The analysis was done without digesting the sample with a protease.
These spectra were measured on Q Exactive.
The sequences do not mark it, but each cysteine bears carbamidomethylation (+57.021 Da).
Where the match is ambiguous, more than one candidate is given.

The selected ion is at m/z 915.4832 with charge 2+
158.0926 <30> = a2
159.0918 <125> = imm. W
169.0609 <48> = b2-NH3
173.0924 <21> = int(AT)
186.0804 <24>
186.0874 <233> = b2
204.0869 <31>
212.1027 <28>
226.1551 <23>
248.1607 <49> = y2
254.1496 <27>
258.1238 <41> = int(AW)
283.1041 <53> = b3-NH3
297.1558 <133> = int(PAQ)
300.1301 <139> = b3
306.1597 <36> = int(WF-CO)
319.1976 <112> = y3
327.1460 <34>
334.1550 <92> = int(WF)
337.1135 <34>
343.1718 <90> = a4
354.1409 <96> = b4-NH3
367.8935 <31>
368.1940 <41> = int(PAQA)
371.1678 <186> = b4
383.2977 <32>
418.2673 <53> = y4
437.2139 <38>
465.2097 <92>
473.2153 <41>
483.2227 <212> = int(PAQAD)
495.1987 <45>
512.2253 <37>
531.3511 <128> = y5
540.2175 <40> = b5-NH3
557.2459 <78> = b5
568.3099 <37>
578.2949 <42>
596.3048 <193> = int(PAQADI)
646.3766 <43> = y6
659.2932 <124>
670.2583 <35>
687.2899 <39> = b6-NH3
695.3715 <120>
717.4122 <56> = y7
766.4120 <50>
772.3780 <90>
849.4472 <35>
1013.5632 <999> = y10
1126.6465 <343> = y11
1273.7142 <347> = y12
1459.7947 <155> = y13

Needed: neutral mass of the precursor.
1828.952 Da, where the mass equals 2 times (m/z − 1.00728).

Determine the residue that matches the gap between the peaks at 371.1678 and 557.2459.
The spacing of 186.0781 matches tryptophan (W), whose residue mass is 186.0793.

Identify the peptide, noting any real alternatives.
GQNAWFLPAQADIVATK, near certain

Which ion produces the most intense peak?
At m/z 1013.5632: y10, corresponding to the last 10 residues (PAQADIVATK), charge 1+.

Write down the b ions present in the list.
b2, b3, b4 and b5.

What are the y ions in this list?
y2, y3, y4, y5, y6, y7, y10, y11, y12 and y13.

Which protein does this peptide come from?
Amino acid transporter heavy chain SLC3A2 (Slc3a2, P10852, Mus musculus), residues 207 to 223.